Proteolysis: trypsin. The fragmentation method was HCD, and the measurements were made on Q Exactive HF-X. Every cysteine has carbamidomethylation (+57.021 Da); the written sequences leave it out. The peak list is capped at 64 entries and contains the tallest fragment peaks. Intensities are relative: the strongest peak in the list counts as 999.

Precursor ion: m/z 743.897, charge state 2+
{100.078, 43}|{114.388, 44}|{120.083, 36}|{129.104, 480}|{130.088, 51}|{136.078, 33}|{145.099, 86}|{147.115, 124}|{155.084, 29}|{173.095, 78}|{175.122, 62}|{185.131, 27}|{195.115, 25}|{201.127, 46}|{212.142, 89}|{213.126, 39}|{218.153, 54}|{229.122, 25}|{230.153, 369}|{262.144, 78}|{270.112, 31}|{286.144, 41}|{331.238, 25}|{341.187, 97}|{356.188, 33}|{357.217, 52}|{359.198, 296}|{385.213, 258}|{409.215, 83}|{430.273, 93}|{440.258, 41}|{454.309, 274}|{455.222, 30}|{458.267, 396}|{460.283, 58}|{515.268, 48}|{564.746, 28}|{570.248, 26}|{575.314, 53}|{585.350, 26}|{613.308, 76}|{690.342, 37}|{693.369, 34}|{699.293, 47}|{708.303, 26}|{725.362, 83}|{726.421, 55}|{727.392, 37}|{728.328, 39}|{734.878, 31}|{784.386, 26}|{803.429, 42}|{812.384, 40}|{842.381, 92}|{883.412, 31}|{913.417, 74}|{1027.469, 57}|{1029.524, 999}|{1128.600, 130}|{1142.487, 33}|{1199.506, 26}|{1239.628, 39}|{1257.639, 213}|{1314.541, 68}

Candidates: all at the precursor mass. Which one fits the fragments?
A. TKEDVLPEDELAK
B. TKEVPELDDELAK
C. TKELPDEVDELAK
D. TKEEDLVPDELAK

B, i.e. TKEVPELDDELAK.

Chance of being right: 0.99
Annotated peaks:
- y1-H2O, 129.104
- y1-NH3, 130.088
- y1, 147.115
- internal LA, 185.131
- y2-NH3, 201.127
- b2-H2O, 212.142
- b2-NH3, 213.126
- y2, 218.153
- internal EV, 229.122
- b2, 230.153
- y3, 331.238
- b3-H2O, 341.187
- internal KEV, 357.217
- b3, 359.198
- a4, 430.273
- b4-H2O, 440.258
- internal EVPE, 455.222
- b4, 458.267
- y4, 460.283
- y9²⁺, 515.268
- internal PELDD, 570.248
- y5, 575.314
- y6, 690.342
- y12²⁺, 693.369
- internal PELDDE, 699.293
- y7, 803.429
- y9, 1029.524
- y10, 1128.600
- y11-H2O, 1239.628
- y11, 1257.639